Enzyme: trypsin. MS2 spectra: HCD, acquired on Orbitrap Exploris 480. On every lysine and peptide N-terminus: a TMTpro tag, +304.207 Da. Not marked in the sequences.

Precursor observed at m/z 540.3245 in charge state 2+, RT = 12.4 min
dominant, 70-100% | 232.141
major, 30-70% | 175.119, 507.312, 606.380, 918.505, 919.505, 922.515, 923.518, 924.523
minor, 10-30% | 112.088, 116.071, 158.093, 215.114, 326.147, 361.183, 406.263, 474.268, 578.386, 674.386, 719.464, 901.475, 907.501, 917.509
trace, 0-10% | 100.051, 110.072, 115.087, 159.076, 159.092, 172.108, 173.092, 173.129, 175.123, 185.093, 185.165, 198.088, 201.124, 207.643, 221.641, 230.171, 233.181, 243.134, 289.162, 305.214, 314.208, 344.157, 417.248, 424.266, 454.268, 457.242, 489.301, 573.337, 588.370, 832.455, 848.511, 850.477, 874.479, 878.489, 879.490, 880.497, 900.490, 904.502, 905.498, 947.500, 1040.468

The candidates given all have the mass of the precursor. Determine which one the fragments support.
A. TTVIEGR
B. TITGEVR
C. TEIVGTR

A, peptide TTVIEGR. A count of matched b and y ions gives 11 for A, 3 for B and 3 for C.

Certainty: 99%
Peaks accounted for: {"175.119": "y1", "232.141": "y2", "361.183": "y3", "474.268": "y4", "573.337": "y5", "674.386": "y6", "406.263": "b1", "507.312": "b2", "606.380": "b3", "719.464": "b4", "848.511": "b5", "158.093": "y1-NH3", "215.114": "y2-NH3", "344.157": "y3-NH3", "457.242": "y4-NH3", "489.301": "b2-H2O", "588.370": "b3-H2O", "578.386": "a3", "173.129": "int(TV-CO)", "201.124": "int(TV)", "243.134": "int(IE)", "314.208": "int(TVI)", "112.088": "imm(R-NH3)", "305.214": "whole tag"}